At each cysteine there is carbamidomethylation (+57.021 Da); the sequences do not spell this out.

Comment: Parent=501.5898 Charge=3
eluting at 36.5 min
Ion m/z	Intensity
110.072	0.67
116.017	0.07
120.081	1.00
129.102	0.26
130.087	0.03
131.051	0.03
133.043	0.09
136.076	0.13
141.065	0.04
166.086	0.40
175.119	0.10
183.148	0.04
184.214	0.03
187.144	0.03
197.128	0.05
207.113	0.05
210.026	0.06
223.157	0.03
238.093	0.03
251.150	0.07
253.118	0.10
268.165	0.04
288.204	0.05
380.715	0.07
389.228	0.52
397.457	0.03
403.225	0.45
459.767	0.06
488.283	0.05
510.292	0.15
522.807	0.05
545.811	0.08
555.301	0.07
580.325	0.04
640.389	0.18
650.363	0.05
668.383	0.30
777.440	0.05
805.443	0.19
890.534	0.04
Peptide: LRNGNLHITACSF
Assignment confidence: very high
Chemical formula: C64H103N21O19S
Calculated mass: 1501.7460 Da
Matched intensity: 67%
Bond coverage: 8 of 12
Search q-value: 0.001
Observed mass: 1501.748 Da
Order taken from the database: L1-N5
What each peak is:
- H immonium, 110.07
- F immonium, 120.08
- C(cam) immonium, 133.04
- y1, 166.09
- internal-LH-CO, 223.16
- internal-LH, 251.15
- y2, 253.12
- b7++, 403.23
- b8++, 459.77
- b9++, 510.29
- b10++, 545.81
- b5, 555.30
- a6, 640.39
- b6, 668.38
- b7, 805.44

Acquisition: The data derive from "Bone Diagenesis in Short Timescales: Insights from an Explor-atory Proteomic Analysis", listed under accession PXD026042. Sample source (organism): Rattus rattus. Sample details: material: limb bone; extract: acid-insoluble guanidine hydrochloride extract. Protein cleavage by trypsin. Measurements were performed with Q Exactive HF as the instrument.